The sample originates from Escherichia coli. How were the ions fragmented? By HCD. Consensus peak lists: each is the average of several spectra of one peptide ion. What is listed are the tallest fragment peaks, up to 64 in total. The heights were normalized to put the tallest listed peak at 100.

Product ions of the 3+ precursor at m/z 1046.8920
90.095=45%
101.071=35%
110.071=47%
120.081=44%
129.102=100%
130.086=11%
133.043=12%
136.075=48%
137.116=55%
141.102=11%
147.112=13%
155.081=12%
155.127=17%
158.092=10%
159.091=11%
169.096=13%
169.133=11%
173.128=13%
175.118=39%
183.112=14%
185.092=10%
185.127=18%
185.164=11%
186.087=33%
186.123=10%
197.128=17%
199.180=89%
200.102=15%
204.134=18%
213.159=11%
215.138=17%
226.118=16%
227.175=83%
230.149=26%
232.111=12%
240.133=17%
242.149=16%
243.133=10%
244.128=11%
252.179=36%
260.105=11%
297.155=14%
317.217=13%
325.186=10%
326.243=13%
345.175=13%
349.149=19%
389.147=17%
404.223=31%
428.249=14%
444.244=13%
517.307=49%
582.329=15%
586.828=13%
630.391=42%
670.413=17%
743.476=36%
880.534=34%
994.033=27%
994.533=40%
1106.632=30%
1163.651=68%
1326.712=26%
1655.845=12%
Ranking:
#1 LIVTKDLAQC(+57.02)VEISNQYGPEHLIIQTR | 99%
Molecular formula: C138H228N38O43S
Backbone bonds with an ion: 13 of 26
Protein match: Histidinol dehydrogenase (hisD, P06988)
Order not fixed by the main ion series: T4-D6, L7-I13, S14-Q16, P19-E20, Q25-T26
Explained peaks: {"175.118": "y1", "404.223": "y3", "517.307": "y4", "630.391": "y5", "743.476": "y6", "880.534": "y7", "1106.632": "y9", "1163.651": "y10", "582.329": "y10++", "1326.712": "y11", "1655.845": "y14", "227.175": "b2", "326.243": "b3", "670.413": "b6", "158.092": "y1-NH3", "199.180": "a2", "155.081": "internal GP", "185.127": "internal LA", "185.164": "internal IV-CO", "200.102": "internal AQ", "213.159": "internal IV", "215.138": "internal EI-CO", "230.149": "internal TK", "232.111": "internal C(+57.02)V-CO", "242.149": "internal IQ", "243.133": "internal EI", "244.128": "internal KD", "260.105": "internal C(+57.02)V", "345.175": "internal TKD", "349.149": "internal QYG", "389.147": "internal C(+57.02)VE", "428.249": "internal KDLA", "444.244": "internal VTKD", "101.071": "imm(Q)", "110.071": "imm(H)", "133.043": "imm(C(cam))", "136.075": "imm(Y)"}